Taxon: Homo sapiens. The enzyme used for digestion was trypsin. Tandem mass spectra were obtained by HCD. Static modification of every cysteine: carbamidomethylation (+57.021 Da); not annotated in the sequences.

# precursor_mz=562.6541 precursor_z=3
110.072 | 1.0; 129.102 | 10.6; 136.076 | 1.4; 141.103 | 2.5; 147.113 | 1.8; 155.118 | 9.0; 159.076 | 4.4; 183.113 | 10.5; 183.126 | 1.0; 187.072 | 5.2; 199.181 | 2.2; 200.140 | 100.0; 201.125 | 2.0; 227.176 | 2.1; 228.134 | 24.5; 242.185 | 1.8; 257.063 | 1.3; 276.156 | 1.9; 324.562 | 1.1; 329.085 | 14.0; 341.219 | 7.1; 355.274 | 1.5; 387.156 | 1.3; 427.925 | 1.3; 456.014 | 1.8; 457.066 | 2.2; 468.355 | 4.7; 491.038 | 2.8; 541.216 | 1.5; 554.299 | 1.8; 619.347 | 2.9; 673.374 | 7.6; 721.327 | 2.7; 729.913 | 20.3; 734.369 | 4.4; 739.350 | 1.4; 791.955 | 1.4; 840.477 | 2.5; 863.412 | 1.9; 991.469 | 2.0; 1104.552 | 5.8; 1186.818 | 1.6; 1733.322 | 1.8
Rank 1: NIILKLQEDQSKEK, near certain
PTMs: none
Molecular formula: C73H128N20O25
Cleavages seen: 9 of 13
Protein: Sentrin-specific protease 6 (SENP6, Q9GZR1)
Protein positions: 1073-1086
Species: Homo sapiens
Measured neutral mass: 1684.940 Da
Stretches of unproven order: N1-I2, L4-K5, Q10-K12
Assigned peaks:
- y1-H2O+, 129.102
- y1+, 147.113
- internal II-CO, 199.181
- a2+, 200.140
- internal II, 227.176
- b2+, 228.134
- internal LK, 242.185
- y2+, 276.156
- b3+, 341.219
- internal ILK, 355.274
- internal IILK, 468.355
- y5+, 619.347
- y11++, 673.374
- y12++, 729.913
- y6+, 734.369
- y7+, 863.412
- y8+, 991.469
- y9+, 1104.552